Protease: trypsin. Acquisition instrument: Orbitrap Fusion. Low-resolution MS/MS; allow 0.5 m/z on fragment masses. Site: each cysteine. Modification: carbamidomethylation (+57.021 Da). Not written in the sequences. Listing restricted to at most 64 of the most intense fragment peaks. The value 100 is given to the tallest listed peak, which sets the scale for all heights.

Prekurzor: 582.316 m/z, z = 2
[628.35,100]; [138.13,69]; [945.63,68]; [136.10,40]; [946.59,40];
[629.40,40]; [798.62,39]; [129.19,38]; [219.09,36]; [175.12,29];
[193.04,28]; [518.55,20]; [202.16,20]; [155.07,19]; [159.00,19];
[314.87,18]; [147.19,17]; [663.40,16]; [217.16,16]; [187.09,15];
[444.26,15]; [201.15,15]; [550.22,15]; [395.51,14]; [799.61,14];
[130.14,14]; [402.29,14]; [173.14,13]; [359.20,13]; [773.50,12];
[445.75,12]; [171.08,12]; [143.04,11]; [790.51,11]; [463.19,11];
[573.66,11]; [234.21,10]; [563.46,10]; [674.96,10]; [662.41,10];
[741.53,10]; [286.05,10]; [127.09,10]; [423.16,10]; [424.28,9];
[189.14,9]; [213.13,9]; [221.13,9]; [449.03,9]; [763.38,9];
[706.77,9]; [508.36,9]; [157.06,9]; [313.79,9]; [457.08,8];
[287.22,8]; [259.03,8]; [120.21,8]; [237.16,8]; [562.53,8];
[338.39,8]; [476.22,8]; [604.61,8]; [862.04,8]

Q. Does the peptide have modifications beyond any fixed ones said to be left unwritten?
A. Yes. To report: oxidation on M2.

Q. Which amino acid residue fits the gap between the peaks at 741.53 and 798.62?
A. Spacing 57.09 -> glycine (G), residue mass 57.02.

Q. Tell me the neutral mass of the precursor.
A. M = (m/z − 1.00728) × 2 = 1162.617 Da.

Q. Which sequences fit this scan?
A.
- AM[Oxidation]FGLPEVKR: 99%

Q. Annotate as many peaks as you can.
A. {"628.35": "y5", "945.63": "y8", "946.59": "y8+i", "629.40": "y5+i", "798.62": "y7", "219.09": "b2", "175.12": "y1", "314.87": "y5²⁺", "201.15": "b2-H2O", "799.61": "y7+i", "402.29": "y3", "741.53": "y6", "423.16": "b4", "120.21": "immonium F"}

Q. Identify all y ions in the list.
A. y1, y3, y5, y6, y7 and y8.